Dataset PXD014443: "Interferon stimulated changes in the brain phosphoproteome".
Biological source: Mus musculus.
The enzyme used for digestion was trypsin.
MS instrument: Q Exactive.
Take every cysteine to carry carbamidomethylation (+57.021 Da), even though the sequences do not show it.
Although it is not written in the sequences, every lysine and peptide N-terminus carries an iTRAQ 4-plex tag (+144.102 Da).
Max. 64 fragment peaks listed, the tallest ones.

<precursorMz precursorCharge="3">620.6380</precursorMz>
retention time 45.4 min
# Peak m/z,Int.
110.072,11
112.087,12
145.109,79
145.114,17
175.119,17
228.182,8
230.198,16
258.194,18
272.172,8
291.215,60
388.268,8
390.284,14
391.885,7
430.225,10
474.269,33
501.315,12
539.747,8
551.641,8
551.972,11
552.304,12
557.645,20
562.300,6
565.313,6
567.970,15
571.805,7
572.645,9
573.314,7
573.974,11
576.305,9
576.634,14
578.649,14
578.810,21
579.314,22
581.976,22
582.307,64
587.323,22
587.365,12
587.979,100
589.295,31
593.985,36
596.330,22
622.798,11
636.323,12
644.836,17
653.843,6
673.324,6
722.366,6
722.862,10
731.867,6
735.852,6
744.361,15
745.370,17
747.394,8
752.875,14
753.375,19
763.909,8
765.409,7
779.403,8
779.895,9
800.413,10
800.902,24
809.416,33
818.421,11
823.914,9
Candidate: ITDDNRRCS[Phospho]QVK
Probability correct: 99%
Precursor error: -2.3 ppm; Bonds covered: 6 of 11; Protein: Filamin-B (Flnb, Q80X90); Location: 1908-1919; Organism: Mus musculus; Observed mass: 1858.892 Da; Residues whose order the peaks leave open: T2-D3, N5-R6, R7-Q10
Assignments:
ion	m/z
imm(R-NH3)	112.087
tag ion	145.109
a1	230.198
b1	258.194
y1	291.215
y2	390.284
b6^2+	430.225
b3	474.269
y3-NH3	501.315
y8-H3PO4^2+	587.323
y4-H3PO4	587.365
prec-H3PO4^3+	587.979
b4	589.295
b9-H3PO4^2+	622.798
y9-H3PO4^2+	644.836
y5-H3PO4	747.394
y11-H3PO4^2+	752.875
y11-H3PO4^2+ iso1	753.375